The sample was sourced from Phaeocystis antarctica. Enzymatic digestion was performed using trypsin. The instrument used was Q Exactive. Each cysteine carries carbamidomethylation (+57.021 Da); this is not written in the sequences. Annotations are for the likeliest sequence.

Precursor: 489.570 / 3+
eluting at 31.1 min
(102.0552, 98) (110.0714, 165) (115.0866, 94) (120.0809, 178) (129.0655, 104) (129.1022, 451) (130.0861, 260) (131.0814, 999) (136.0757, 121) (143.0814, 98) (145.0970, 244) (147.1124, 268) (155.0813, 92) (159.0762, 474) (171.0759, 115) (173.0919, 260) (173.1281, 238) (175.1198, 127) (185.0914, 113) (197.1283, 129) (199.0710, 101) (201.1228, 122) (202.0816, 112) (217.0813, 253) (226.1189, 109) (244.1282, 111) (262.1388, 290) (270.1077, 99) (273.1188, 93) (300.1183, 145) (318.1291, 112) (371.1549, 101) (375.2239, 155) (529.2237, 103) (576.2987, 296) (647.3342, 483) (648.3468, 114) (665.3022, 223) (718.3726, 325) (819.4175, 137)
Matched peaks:
| m/z | ion |
|---|---|
| 147.1124 | y1+ +K |
| 262.1388 | y2+ +D |
| 375.2239 | y3+ +L |
| 576.2987 | y5+ +SN |
| 647.3342 | y6+ +A |
| 718.3726 | y7+ +A |
| 819.4175 | y8+ +T |
| 159.0762 | b2+ +SA |
| 129.1022 | y1-H2O+ |
| 130.0861 | y1-NH3+ |
| 244.1282 | y2-H2O+ |
| 529.2237 | b6-H2O+ |
| 131.0814 | a2+ |
| 115.0866 | internal AA-CO |
| 143.0814 | internal AA |
| 145.0970 | internal AT-CO |
| 155.0813 | internal AT-H2O |
| 173.0919 | internal AT |
| 199.0710 | internal TD-H2O |
| 202.0816 | internal SN |
| 217.0813 | internal TD |
| 273.1188 | internal ASN |
| 300.1183 | internal TDT-H2O |
| 318.1291 | internal TDT |
Top candidate: SATDTATTAASNLDK - 99%
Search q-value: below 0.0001; Observed mass: 1465.688 Da; Residues whose order the peaks leave open: S1-A2, T3-T7, S11-N12